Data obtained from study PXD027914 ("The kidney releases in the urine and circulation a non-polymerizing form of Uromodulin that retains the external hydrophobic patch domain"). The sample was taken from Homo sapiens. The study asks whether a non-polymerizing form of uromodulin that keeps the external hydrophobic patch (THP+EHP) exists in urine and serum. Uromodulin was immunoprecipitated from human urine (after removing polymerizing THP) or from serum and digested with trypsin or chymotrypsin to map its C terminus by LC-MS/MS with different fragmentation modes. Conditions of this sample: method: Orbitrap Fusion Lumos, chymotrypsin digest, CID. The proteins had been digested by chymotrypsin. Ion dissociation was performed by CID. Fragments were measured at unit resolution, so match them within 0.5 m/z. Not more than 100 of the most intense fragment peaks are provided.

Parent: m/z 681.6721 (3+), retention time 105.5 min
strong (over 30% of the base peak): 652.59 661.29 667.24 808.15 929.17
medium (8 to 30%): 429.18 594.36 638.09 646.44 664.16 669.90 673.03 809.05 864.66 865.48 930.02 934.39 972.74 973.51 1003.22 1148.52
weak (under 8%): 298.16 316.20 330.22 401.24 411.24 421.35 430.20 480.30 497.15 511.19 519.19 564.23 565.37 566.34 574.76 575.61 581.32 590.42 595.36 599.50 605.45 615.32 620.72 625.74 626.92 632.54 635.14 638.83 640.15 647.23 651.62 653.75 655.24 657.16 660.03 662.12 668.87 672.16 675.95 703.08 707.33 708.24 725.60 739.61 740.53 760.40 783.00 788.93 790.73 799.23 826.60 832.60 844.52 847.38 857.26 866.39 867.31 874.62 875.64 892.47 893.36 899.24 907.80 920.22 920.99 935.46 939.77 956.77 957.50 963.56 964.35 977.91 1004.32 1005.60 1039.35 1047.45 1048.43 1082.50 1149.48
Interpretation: VSELPIMHQDWLNGKEF - 99%
Mods: none
Precursor error: +0.6 ppm
Matched intensity: 26%
Cleavages seen: 8 of 16
Order not shown by the fragments: P5-D10, G14-F17
Labelled peaks: y(4) = 480.30, y(5) = 594.36, y(6) = 707.33, y(7) = 893.36, y(13) 2+ = 808.15, y(14) 2+ = 864.66, y(15) 2+ = 929.17, y(16) 2+ = 972.74, b(3) = 316.20, b(4) = 429.18, b(4) isotope = 430.20, y(5) isotope = 595.36